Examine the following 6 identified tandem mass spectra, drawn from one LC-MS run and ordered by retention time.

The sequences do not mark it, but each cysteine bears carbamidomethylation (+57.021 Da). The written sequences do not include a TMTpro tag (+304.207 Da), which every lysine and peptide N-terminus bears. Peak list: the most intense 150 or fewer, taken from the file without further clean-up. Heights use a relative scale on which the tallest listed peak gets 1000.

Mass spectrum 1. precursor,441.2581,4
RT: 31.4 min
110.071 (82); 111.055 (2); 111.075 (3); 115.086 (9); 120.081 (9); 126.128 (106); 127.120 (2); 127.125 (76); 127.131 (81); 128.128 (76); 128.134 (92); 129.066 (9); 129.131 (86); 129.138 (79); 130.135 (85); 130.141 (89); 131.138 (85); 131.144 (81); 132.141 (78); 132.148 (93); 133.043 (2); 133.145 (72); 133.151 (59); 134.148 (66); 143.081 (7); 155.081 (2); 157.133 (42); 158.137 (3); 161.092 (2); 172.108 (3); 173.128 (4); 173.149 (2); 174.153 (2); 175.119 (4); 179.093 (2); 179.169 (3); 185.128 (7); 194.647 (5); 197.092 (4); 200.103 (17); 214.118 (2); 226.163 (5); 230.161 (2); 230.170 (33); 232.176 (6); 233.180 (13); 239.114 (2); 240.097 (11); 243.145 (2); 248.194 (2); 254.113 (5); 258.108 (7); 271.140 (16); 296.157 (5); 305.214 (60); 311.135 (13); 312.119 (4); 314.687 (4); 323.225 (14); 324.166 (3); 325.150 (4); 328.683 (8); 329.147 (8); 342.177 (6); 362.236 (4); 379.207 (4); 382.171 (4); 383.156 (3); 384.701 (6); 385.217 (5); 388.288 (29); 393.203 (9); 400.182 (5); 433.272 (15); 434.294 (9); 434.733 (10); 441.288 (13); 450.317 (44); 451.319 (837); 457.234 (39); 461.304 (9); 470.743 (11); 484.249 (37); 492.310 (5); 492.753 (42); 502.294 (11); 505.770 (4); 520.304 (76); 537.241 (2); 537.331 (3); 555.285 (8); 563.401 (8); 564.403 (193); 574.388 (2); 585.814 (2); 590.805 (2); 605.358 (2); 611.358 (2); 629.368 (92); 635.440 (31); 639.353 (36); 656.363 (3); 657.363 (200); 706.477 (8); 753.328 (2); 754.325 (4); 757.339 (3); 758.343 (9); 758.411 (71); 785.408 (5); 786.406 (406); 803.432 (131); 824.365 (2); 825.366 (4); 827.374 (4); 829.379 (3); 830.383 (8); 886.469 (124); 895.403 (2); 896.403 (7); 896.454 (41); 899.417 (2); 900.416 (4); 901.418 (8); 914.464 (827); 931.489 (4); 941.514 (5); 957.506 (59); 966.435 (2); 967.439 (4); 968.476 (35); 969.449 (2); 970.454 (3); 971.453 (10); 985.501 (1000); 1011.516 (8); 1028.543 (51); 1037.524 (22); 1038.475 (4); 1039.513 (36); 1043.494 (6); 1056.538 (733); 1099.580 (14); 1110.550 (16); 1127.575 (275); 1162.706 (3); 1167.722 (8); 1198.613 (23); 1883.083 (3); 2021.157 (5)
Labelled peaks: 451.319 y1 +K | 226.163 y1++ | 564.403 y2 +L | 635.440 y3 +A | 706.477 y4 +A | 362.236 b1 +G | 433.272 b2 +A | 520.304 b3 +S | 657.363 b4 +H | 786.406 b5 +E | 914.464 b6 +Q | 985.501 b7 +A | 1056.538 b8 +A | 1127.575 b9 +A | 1198.613 b10 +A | 434.294 y1-NH3 | 502.294 b3-H2O | 639.353 b4-H2O | 384.701 b5-H2O++ | 896.454 b6-H2O | 968.476 b7-NH3 | 484.249 b7-H2O++ | 1039.513 b8-NH3 | 1110.550 b9-NH3 | 555.285 b9-H2O++ | 590.805 b10-H2O++ | 492.310 a3 | 629.368 a4 | 758.411 a5 | 886.469 a6 | 957.506 a7 | 1028.543 a8 | 1099.580 a9 | 115.086 int. AA-CO | 143.081 int. AA | 157.133 int. AL-CO | 172.108 int. QA-CO | 185.128 int. AL | 200.103 int. QA | 214.118 int. AAA | 240.097 int. EQ-H2O | 258.108 int. EQ | 271.140 int. QAA | 311.135 int. EQA-H2O | 329.147 int. EQA | 342.177 int. QAAA | 400.182 int. EQAA | 110.071 imm(H) | 305.214 intact tag | 126.128 tag reporter | 127.120 tag reporter | 127.125 tag reporter | 127.131 tag reporter | 128.128 tag reporter | 128.134 tag reporter | 129.131 tag reporter | 129.138 tag reporter | 130.135 tag reporter | 130.141 tag reporter | 131.138 tag reporter | 131.144 tag reporter | 132.141 tag reporter | 132.148 tag reporter | 133.145 tag reporter | 133.151 tag reporter | 134.148 tag reporter | 111.075 imm(H) isotope | 158.137 int. AL-CO isotope
Possible identities:
* GASHEQAAAALK [secure]
Calculated monoisotopic mass: 1761.0030 Da; Precursor mass error: +0.2 ppm; Bond coverage: 11 of 11; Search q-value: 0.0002; Protein match: Disks large homolog 2 (Dlg2, Q63622); Observed mass: 1761.003 Da

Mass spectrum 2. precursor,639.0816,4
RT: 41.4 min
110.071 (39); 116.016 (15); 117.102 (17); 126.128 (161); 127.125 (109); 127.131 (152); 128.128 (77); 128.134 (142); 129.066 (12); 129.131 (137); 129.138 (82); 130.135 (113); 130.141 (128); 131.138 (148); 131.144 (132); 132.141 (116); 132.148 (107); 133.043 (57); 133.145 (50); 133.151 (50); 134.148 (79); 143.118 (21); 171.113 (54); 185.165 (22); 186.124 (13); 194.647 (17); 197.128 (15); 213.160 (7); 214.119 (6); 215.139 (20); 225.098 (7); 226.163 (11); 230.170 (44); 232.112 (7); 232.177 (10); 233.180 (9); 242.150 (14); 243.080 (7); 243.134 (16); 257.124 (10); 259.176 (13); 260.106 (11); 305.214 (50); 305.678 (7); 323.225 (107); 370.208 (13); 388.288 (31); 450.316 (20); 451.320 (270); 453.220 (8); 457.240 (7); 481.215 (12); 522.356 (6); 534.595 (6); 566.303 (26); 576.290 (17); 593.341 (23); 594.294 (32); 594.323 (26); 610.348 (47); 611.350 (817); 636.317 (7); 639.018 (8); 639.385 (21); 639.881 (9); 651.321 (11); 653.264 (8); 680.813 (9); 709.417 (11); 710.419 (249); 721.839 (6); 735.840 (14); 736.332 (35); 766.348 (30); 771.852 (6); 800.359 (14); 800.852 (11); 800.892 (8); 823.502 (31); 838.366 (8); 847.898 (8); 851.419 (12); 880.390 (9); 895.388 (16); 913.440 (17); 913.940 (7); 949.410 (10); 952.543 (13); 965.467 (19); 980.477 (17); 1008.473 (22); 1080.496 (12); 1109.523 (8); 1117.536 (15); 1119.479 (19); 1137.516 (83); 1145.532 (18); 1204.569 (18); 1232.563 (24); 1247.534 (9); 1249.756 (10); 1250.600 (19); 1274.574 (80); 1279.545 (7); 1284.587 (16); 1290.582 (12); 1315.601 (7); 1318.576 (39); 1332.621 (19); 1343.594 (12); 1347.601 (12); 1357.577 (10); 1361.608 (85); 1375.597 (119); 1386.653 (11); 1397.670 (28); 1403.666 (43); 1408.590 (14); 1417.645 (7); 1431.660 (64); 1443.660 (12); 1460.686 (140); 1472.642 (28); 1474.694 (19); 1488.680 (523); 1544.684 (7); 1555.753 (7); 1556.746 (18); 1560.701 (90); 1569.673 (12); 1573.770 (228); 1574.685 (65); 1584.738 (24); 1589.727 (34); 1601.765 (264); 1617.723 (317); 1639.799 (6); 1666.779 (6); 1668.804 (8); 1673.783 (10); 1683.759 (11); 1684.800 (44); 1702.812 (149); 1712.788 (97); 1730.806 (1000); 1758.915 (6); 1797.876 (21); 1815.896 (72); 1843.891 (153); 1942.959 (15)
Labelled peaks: 451.320 y1 +K | 226.163 y1++ | 611.350 y2 +C | 710.419 y3 +V | 823.502 y4 +I | 952.543 y5 +E | 636.317 b10++ | 1431.660 b11 +C | 1488.680 b12 +G | 1601.765 b13 +I | 1730.806 b14 +E | 1843.891 b15 +I | 1942.959 b16 +V | 593.341 y2-H2O | 594.323 y2-NH3 | 735.840 b12-H2O++ | 736.332 b12-NH3++ | 1584.738 b13-NH3 | 1712.788 b14-H2O | 913.440 b15-H2O++ | 1403.666 a11 | 1460.686 a12 | 1573.770 a13 | 1702.812 a14 | 1815.896 a15 | 129.066 int. GA | 143.118 int. GI-CO | 171.113 int. GI | 185.165 int. IV-CO | 213.160 int. IV | 215.139 int. IE-CO | 225.098 int. SH | 232.112 int. VC-CO | 243.134 int. IE | 257.124 int. GAQ | 260.106 int. VC | 110.071 imm(H) | 133.043 imm(C(cam)) | 305.214 intact tag | 126.128 tag reporter | 127.125 tag reporter | 127.131 tag reporter | 128.128 tag reporter | 128.134 tag reporter | 129.131 tag reporter | 129.138 tag reporter | 130.135 tag reporter | 130.141 tag reporter | 131.138 tag reporter | 131.144 tag reporter | 132.141 tag reporter | 132.148 tag reporter | 133.145 tag reporter | 133.151 tag reporter | 134.148 tag reporter | 913.940 b15-H2O++ isotope
Possible identities:
* IGAQSHGDNSCGIEIVCK [probable]
Calculated monoisotopic mass: 2552.2972 Da; Precursor mass error: +0.0 ppm; Bond coverage: 8 of 17; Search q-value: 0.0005; Protein match: phosphatidylinositol-3,5-bisphosphate 3-phosphatase (Mtmr1, A0A8I5Y1D5); Observed mass: 2552.297 Da

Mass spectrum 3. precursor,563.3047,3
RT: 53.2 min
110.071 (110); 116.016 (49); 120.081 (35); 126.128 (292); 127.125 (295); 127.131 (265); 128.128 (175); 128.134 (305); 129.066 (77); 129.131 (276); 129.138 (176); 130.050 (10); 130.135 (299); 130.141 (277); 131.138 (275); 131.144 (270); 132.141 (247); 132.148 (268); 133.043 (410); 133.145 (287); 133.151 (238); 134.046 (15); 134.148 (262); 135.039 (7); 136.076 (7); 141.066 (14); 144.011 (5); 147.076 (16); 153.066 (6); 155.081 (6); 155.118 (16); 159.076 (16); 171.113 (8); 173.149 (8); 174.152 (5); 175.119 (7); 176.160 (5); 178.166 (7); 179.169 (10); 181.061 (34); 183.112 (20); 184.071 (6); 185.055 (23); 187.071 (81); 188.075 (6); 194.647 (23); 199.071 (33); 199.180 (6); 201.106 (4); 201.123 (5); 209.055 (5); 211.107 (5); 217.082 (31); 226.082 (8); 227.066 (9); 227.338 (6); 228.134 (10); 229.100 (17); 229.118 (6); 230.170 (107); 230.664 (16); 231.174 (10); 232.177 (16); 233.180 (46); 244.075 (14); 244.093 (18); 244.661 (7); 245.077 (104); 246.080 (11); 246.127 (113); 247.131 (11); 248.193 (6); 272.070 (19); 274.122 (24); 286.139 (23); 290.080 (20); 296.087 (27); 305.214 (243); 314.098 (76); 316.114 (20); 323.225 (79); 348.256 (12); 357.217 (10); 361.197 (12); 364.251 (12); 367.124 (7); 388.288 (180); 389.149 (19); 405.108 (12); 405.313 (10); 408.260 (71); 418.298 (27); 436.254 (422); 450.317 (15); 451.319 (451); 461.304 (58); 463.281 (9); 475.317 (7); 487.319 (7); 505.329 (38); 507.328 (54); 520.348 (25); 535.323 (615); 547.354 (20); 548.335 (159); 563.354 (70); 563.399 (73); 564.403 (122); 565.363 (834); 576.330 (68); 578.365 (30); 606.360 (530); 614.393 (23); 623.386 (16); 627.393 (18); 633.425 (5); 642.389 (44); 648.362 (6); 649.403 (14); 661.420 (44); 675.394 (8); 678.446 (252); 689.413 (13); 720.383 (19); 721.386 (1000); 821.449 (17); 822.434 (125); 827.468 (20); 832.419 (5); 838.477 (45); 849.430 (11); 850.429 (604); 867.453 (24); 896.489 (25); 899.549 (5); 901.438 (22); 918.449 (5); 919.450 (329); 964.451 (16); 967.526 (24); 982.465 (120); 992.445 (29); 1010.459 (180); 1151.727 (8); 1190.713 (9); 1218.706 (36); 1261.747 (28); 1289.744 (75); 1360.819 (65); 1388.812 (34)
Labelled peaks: 451.319 y1 +K | 565.363 y2 +N | 678.446 y3 +L | 838.477 y4 +C | 967.526 y5 +E | 436.254 b1 +M | 535.323 b2 +V | 606.360 b3 +A | 721.386 b4 +D | 850.429 b5 +E | 1010.459 b6 +C | 547.354 y2-H2O | 548.335 y2-NH3 | 661.420 y3-NH3 | 821.449 y4-NH3 | 832.419 b5-H2O | 992.445 b6-H2O | 408.260 a1 | 507.328 a2 | 578.365 a3 | 822.434 a5 | 982.465 a6 | 159.076 int. AD-CO | 171.113 int. VA | 187.071 int. AD | 217.082 int. DE-CO | 227.066 int. DE-H2O | 228.134 int. LN | 245.077 int. DE | 246.127 int. CL-CO | 272.070 int. EC-H2O | 274.122 int. CL | 286.139 int. VAD | 290.080 int. EC | 316.114 int. ADE | 405.108 int. DEC | 133.043 imm(C(cam)) | 305.214 intact tag | 126.128 tag reporter | 127.125 tag reporter | 127.131 tag reporter | 128.128 tag reporter | 128.134 tag reporter | 129.131 tag reporter | 129.138 tag reporter | 130.135 tag reporter | 130.141 tag reporter | 131.138 tag reporter | 131.144 tag reporter | 132.141 tag reporter | 132.148 tag reporter | 133.145 tag reporter | 133.151 tag reporter | 134.148 tag reporter | 134.046 imm(C(cam)) isotope | 188.075 int. AD isotope | 246.080 int. DE isotope | 247.131 int. CL-CO isotope
Possible identities:
* MVADECLNK [secure]
Calculated monoisotopic mass: 1686.8930 Da; Precursor mass error: -0.4 ppm; Bond coverage: 8 of 8; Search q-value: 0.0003; Observed mass: 1686.892 Da

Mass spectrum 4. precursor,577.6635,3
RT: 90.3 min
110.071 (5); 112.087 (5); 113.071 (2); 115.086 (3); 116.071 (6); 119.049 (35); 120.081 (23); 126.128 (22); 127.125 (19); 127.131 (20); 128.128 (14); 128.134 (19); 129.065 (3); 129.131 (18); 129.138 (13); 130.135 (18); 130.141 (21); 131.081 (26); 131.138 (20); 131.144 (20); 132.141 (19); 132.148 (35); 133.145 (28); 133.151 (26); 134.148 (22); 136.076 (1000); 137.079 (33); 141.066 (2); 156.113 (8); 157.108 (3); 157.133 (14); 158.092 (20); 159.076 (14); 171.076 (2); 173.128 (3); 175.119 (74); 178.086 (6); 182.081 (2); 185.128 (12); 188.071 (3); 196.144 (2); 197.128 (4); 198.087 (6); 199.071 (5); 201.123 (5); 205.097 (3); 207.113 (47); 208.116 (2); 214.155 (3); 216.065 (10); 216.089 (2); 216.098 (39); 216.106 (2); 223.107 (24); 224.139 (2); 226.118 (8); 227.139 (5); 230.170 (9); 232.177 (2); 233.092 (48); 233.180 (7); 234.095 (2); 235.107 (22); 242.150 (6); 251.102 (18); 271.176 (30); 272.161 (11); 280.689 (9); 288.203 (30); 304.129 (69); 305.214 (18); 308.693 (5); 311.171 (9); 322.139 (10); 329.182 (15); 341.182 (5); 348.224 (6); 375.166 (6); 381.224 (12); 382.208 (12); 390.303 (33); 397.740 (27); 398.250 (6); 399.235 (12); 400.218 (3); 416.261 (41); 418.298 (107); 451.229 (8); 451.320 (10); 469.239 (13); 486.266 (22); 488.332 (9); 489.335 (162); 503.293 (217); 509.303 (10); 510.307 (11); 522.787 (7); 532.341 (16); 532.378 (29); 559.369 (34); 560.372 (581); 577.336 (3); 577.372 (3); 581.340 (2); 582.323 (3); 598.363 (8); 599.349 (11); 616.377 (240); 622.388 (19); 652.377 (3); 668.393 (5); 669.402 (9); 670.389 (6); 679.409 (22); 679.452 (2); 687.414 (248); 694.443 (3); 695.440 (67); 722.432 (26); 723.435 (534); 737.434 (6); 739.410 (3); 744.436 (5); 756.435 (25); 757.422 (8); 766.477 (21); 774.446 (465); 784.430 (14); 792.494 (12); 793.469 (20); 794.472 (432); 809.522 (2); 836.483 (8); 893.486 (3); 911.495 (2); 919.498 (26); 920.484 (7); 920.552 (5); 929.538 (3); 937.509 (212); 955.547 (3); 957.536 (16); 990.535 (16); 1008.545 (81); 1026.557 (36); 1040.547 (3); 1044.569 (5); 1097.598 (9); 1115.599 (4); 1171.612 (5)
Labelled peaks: 175.119 y1 +R | 288.203 y2 +I | 416.261 y3 +Q | 503.293 y4 +S | 616.377 y5 +L | 308.693 y5++ | 687.414 y6 +A | 774.446 y7 +S | 937.509 y8 +Y | 1008.545 y9 +A | 1171.612 y10 +Y | 418.298 b1 +I | 489.335 b2 +A | 560.372 b3 +A | 723.435 b4 +Y | 794.472 b5 +A | 957.536 b6 +Y | 1044.569 b7 +S | 1115.599 b8 +A | 157.108 y1-H2O | 158.092 y1-NH3 | 271.176 y2-NH3 | 398.250 y3-H2O | 399.235 y3-NH3 | 486.266 y4-NH3 | 598.363 y5-H2O | 599.349 y5-NH3 | 669.402 y6-H2O | 670.389 y6-NH3 | 756.435 y7-H2O | 757.422 y7-NH3 | 919.498 y8-H2O | 920.484 y8-NH3 | 990.535 y9-H2O | 1026.557 b7-H2O | 1097.598 b8-H2O | 390.303 a1 | 532.378 a3 | 695.440 a4 | 766.477 a5 | 929.538 a6 | 131.081 int. SA-CO | 141.066 int. SA-H2O | 157.133 int. AL-CO | 159.076 int. SA | 173.128 int. LS-CO | 185.128 int. AL | 198.087 int. SQ-H2O | 201.123 int. LS | 207.113 int. AY-CO | 214.155 int. QI-CO | 216.098 int. SQ | 223.107 int. YS-CO | 233.092 int. YS-H2O | 235.107 int. AY | 242.150 int. QI | 251.102 int. YS | 272.161 int. SAL | 304.129 int. AYS-H2O | 311.171 int. LSQ-H2O | 322.139 int. AYS | 329.182 int. LSQ | 400.218 int. ALSQ | 112.087 imm(R-NH3) | 136.076 imm(Y) | 305.214 intact tag | 126.128 tag reporter | 127.125 tag reporter | 127.131 tag reporter | 128.128 tag reporter | 128.134 tag reporter | 129.131 tag reporter | 129.138 tag reporter | 130.135 tag reporter | 130.141 tag reporter | 131.138 tag reporter | 131.144 tag reporter | 132.141 tag reporter | 132.148 tag reporter | 133.145 tag reporter | 133.151 tag reporter | 134.148 tag reporter | 137.079 imm(Y) isotope | 208.116 int. AY-CO isotope | 234.095 int. YS-H2O isotope
Possible identities:
* IAAYAYSALSQIR [secure]
Calculated monoisotopic mass: 1729.9688 Da; Precursor mass error: -0.1 ppm; Bond coverage: 12 of 12; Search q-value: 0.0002; Observed mass: 1729.969 Da

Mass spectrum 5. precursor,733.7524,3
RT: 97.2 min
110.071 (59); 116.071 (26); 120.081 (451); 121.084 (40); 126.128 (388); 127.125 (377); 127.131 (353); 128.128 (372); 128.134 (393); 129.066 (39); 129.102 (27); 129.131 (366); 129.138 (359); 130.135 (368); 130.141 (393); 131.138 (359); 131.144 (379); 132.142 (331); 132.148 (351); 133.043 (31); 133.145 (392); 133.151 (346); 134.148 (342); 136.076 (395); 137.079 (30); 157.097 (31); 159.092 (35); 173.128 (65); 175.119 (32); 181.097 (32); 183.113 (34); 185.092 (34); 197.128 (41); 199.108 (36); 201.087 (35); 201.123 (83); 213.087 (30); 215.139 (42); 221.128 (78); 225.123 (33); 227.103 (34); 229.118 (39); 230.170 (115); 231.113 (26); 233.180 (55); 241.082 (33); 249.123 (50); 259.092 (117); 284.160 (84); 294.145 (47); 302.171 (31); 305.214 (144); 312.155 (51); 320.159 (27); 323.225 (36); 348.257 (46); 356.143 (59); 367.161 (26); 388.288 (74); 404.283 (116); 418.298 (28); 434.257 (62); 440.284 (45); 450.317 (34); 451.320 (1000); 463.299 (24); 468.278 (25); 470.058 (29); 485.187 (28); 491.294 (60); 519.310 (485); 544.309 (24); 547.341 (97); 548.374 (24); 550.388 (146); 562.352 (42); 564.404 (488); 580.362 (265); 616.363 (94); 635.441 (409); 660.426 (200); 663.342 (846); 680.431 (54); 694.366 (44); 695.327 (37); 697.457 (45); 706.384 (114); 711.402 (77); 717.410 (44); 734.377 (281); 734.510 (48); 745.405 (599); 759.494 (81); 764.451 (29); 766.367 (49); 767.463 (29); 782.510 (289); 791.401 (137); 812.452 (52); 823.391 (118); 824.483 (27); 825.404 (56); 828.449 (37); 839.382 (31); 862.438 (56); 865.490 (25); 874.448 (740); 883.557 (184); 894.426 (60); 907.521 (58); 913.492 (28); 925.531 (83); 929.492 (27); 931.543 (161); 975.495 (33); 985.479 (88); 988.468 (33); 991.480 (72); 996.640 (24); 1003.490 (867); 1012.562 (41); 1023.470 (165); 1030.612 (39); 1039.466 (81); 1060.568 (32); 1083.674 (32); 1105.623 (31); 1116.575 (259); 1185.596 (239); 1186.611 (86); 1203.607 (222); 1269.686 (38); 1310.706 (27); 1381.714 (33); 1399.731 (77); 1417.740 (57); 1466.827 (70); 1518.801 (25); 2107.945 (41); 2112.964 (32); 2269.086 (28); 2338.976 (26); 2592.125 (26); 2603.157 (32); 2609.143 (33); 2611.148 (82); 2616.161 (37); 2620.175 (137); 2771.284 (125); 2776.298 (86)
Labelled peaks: 451.320 y1 +K | 564.404 y2 +L | 635.441 y3 +A | 782.510 y4 +F | 883.557 y5 +T | 996.640 y6 +L | 1083.674 y7 +S | 404.283 b1 +V | 519.310 b2 +D | 616.363 b3 +P | 745.405 b4 +E | 874.448 b5 +E | 1003.490 b6 +E | 1116.575 b7 +L | 1203.607 b8 +S | 1417.740 b10 +LT | 985.479 b6-H2O | 1185.596 b8-H2O | 1399.731 b10-H2O | 717.410 a4 | 975.495 a6 | 173.128 int. LS-CO | 183.113 int. LS-H2O | 185.092 int. DP-CO | 197.128 int. LT-H2O | 199.108 int. PE-CO | 201.123 int. LS | 213.087 int. DP | 215.139 int. LT | 221.128 int. TF-CO | 227.103 int. PE | 231.113 int. TF-H2O | 241.082 int. EE-H2O | 249.123 int. TF | 259.092 int. EE | 284.160 int. SLT-H2O | 302.171 int. SLT | 320.159 int. TFA | 356.143 int. PEE | 485.187 int. PEEE | 120.081 imm(F) | 305.214 intact tag | 126.128 tag reporter | 127.125 tag reporter | 127.131 tag reporter | 128.128 tag reporter | 128.134 tag reporter | 129.131 tag reporter | 129.138 tag reporter | 130.135 tag reporter | 130.141 tag reporter | 131.138 tag reporter | 131.144 tag reporter | 132.142 tag reporter | 132.148 tag reporter | 133.145 tag reporter | 133.151 tag reporter | 134.148 tag reporter | 121.084 imm(F) isotope
Possible identities:
* VDPEEELSLTFALK [secure]
Calculated monoisotopic mass: 2198.2331 Da; Precursor mass error: +1.0 ppm; Bond coverage: 13 of 13; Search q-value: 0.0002; Protein match: Tripeptidyl-peptidase 1 (Tpp1, Q9EQV6); Observed mass: 2198.235 Da

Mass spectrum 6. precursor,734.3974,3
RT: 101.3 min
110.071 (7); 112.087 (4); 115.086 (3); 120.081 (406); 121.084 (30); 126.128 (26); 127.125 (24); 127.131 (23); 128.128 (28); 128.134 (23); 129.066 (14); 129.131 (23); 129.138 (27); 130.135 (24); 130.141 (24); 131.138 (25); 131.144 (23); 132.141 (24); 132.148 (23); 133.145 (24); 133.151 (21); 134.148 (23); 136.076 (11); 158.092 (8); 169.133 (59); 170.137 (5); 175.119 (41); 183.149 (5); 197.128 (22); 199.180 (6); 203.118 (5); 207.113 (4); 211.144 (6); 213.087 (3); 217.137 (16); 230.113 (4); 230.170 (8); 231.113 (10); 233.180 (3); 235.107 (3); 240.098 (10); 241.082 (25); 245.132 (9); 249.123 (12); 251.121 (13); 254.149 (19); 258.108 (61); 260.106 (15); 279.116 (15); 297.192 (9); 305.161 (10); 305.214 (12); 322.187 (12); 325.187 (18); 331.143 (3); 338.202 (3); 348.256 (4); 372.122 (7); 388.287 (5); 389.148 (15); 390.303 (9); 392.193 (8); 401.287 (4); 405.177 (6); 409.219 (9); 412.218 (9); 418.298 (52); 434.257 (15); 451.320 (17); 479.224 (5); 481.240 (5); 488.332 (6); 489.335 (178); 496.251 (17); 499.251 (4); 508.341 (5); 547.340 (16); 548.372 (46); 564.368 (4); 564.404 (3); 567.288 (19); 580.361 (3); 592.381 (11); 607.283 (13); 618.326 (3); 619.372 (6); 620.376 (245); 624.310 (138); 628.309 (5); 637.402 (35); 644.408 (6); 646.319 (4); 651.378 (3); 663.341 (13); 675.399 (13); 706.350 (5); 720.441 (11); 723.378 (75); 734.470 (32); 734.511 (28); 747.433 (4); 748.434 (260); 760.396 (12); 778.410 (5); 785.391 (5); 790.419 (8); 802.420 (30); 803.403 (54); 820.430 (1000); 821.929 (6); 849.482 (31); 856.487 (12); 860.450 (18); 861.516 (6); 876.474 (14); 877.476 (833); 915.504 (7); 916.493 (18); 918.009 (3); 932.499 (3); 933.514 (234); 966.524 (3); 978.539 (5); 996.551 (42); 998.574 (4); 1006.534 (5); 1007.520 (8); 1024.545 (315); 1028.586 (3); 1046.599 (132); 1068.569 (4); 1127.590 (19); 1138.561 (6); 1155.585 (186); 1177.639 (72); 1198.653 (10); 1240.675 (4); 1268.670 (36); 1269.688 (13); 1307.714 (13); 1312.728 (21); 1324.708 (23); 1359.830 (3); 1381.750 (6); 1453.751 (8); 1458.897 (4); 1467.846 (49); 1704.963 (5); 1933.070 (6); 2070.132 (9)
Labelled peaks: 175.119 y1 +R | 322.187 y2 +F | 409.219 y3 +S | 496.251 y4 +S | 567.288 y5 +A | 624.310 y6 +G | 723.378 y7 +V | 820.430 y8 +P | 933.514 y9 +L | 1046.599 y10 +I | 1177.639 y11 +M | 1324.708 y12 +F | 1453.751 y13 +E | 418.298 b1 +L | 489.335 b2 +A | 620.376 b3 +M | 748.434 b4 +Q | 877.476 b5 +E | 1024.545 b6 +F | 1155.585 b7 +M | 1268.670 b8 +I | 1381.750 b9 +L | 158.092 y1-NH3 | 305.161 y2-NH3 | 392.193 y3-NH3 | 479.224 y4-NH3 | 607.283 y6-NH3 | 706.350 y7-NH3 | 802.420 y8-H2O | 803.403 y8-NH3 | 915.504 y9-H2O | 916.493 y9-NH3 | 1028.586 y10-H2O | 860.450 b5-NH3 | 1006.534 b6-H2O | 1007.520 b6-NH3 | 1138.561 b7-NH3 | 390.303 a1 | 592.381 a3 | 720.441 a4 | 849.482 a5 | 996.551 a6 | 1127.590 a7 | 1240.675 a8 | 129.066 int. GA | 169.133 int. PV-CO | 183.149 int. LP-CO | 197.128 int. PV | 207.113 int. SF-CO | 211.144 int. LP | 217.137 int. MI-CO | 230.113 int. QE-CO | 235.107 int. SF | 240.098 int. QE-H2O | 245.132 int. MI | 251.121 int. FM-CO | 254.149 int. PVG | 258.108 int. QE | 260.106 int. MQ | 279.116 int. FM | 325.187 int. PVGA | 331.143 int. AMQ | 389.148 int. MQE | 405.177 int. QEF | 412.218 int. PVGAS | 499.251 int. PVGASS | 112.087 imm(R-NH3) | 120.081 imm(F) | 305.214 intact tag | 126.128 tag reporter | 127.125 tag reporter | 127.131 tag reporter | 128.128 tag reporter | 128.134 tag reporter | 129.131 tag reporter | 129.138 tag reporter | 130.135 tag reporter | 130.141 tag reporter | 131.138 tag reporter | 131.144 tag reporter | 132.141 tag reporter | 132.148 tag reporter | 133.145 tag reporter | 133.151 tag reporter | 134.148 tag reporter | 121.084 imm(F) isotope | 170.137 int. PV-CO isotope
Possible identities:
* LAMQEFMILPVGASSFR [secure]
Calculated monoisotopic mass: 2200.1709 Da; Precursor mass error: -0.2 ppm; Bond coverage: 16 of 16; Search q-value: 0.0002; Observed mass: 2200.170 Da

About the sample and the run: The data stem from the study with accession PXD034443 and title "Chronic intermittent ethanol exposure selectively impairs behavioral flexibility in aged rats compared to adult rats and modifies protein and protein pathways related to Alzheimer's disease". The origin of the sample is Rattus norvegicus. Sample details: material: hippocampus; time: young adult (8 weeks old at start); tmt mix: ethanol gavage and water gavage rats; fraction: 24. Digestion was done with trypsin. Which instrument? Q Exactive HF.